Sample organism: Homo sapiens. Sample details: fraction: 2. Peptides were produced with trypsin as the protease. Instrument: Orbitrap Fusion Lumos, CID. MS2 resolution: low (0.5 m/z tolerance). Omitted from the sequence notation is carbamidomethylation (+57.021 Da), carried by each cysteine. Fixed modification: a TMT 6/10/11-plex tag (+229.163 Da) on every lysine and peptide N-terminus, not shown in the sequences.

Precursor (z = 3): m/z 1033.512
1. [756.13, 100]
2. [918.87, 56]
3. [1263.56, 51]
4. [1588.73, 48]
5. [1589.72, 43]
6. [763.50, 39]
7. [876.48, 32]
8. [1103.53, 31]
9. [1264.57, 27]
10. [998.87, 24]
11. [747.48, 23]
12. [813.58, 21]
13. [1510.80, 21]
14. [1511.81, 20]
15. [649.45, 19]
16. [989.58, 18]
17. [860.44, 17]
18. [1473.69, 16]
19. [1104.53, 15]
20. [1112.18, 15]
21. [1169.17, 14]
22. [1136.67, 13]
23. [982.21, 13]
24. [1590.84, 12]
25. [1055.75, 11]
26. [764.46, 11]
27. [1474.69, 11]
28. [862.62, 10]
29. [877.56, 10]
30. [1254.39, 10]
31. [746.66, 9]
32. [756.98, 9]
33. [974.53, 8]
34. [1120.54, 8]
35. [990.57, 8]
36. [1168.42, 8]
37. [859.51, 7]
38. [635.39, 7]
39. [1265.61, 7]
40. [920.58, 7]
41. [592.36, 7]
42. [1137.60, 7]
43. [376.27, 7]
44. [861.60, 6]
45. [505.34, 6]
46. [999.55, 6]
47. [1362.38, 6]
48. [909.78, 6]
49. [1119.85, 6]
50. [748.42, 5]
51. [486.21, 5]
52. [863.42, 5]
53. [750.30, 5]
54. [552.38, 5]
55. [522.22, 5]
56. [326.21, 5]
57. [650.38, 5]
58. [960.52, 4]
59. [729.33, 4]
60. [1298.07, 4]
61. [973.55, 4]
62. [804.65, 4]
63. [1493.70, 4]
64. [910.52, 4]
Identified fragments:
376.27 y1 +K
505.34 y2 +E
592.36 y3 +S
649.45 y4 +G
763.50 y5 +N
876.48 y6 +I
989.58 y7 +I
1136.67 y8 +F
1510.80 y12
756.13 y12^2
813.58 y13^2 +D
918.87 y15^2 +PL
998.87 y16^2 +C
1120.54 y18^2 +NE
860.44 b5
974.53 b6 +N
1103.53 b7 +E
1263.56 b8 +C
1473.69 b10 +PL
1588.73 b11 +D
982.21 b15^2
1055.75 b16^2 +F
1112.18 b17^2 +I
1254.39 b20^2 +ING
1298.07 b21^2 +S
1362.38 b22^2 +E
859.51 y6-NH3
729.33 b4-H2O
764.46 y5+i
861.60 b5+i
877.56 y6+i
990.57 y7+i
1104.53 b7+i
1137.60 y8+i
1264.57 b8+i
1474.69 b10+i
1511.81 y12+i
1589.72 b11+i
Best candidate: DLCELNECPLDPGGYFIINGSEK 99%
Elemental formula: C130[13C]8H214N30[15N]2O44S2
Calculated mass: 3097.5142 Da
Intensity explained: 81%
Source protein: DNA-directed RNA polymerase II subunit RPB2 (POLR2B, P30876)
Position in protein: 170-192
Residues whose order the peaks leave open: D1-L5, P9-L10, P12-Y15